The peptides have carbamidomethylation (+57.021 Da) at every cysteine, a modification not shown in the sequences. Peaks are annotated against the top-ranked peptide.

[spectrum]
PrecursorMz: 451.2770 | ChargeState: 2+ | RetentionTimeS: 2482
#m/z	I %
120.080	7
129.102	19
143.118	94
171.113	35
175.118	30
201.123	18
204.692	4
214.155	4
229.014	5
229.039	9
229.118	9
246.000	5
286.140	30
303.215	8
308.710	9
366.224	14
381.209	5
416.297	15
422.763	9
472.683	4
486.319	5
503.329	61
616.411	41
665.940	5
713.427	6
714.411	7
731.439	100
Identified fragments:
175.118	y1 +R
303.215	y2 +K
416.297	y3 +I
503.329	y4 +S
616.411	y5 +L
308.710	y5²⁺
731.439	y6 +D
366.224	y6²⁺
422.763	y7²⁺ +L
171.113	b2 +GL
286.140	b3 +D
713.427	y6-H2O
714.411	y6-NH3
381.209	b4-H2O
143.118	a2
201.123	internal-LS
229.118	internal-LD
Interpretation: GLDLSIKR (99%)
Modified residues: none
Molecular formula: C39H72N12O12
Share of listed intensity explained: 88%
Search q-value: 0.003
Source protein: Protein piccolo (PCLO, Q9Y6V0)
Species: Homo sapiens
Neutral mass: 900.539 Da
Specificity: one end was not made by the enzyme
Order not fixed by the main ion series: none

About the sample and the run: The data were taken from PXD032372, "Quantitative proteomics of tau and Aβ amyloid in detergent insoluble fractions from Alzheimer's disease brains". Sample: Homo sapiens. Experimental condition: material: frontal cortex; clinical group: Alzheimer's disease. Protease: trypsin. MS/MS on Orbitrap Eclipse, fragmentation by HCD.